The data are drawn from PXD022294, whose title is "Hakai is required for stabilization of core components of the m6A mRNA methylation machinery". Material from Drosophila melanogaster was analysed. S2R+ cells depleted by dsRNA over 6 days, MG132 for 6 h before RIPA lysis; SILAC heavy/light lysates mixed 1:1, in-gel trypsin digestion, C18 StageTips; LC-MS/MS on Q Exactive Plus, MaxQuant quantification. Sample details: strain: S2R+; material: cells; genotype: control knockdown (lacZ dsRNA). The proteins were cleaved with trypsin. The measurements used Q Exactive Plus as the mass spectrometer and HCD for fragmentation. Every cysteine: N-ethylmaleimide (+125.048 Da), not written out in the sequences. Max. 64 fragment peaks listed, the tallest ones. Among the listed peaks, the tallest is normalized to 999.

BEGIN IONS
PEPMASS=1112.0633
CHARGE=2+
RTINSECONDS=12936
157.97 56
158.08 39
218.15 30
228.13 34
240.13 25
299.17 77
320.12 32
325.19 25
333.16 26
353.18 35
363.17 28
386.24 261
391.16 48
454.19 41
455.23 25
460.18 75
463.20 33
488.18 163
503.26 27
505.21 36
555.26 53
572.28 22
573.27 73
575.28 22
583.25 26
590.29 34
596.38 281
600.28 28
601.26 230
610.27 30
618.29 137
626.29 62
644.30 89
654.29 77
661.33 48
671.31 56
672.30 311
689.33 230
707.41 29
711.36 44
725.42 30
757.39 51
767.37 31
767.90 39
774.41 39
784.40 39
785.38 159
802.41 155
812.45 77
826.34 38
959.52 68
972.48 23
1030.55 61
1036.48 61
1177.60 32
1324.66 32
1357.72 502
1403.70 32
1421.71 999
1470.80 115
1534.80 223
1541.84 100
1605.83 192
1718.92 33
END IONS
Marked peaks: 218.15 = y2; 386.24 = y4; 596.38 = y6; 725.42 = y7; 812.45 = y8; 959.52 = y9; 1030.55 = y10; 1177.60 = y11; 1324.66 = y12; 1421.71 = y13; 711.36 = y13++; 1534.80 = y14; 767.90 = y14++; 1605.83 = y15; 1718.92 = y16; 320.12 = b3; 391.16 = b4; 505.21 = b5; 618.29 = b6; 689.33 = b7; 802.41 = b8; 707.41 = y7-H2O; 1357.72 = y13-CH4SO; 1403.70 = y13-H2O; 1470.80 = y14-CH4SO; 1541.84 = y15-CH4SO; 488.18 = b5-NH3; 600.28 = b6-H2O; 601.26 = b6-NH3; 671.31 = b7-H2O; 672.30 = b7-NH3; 784.40 = b8-H2O; 785.38 = b8-NH3; 363.17 = a4; 590.29 = a6; 661.33 = a7; 774.41 = a8; 228.13 = internal NL; 240.13 = internal PAA; 299.17 = internal ANL; 333.16 = internal FAN; 463.20 = internal PFM(+15.99)A; 610.27 = internal PFM(+15.99)AF
Likeliest peptide: N(+0.98)GFANLALPFM(+15.99)AFSEPLPAAK
Posterior probability: 85%
Alternative assignments: other (15%)
Mods: deamidation on N1 and oxidation on M11; Theoretical neutral mass: 2222.1082 Da; Mass error: +1.7 ppm; Intensity explained: 84%; Protein: E1 ubiquitin-activating enzyme (Uba1, Q8T0L3); Location: 1063-1083; Species: Drosophila melanogaster; Neutral mass: 2222.112 Da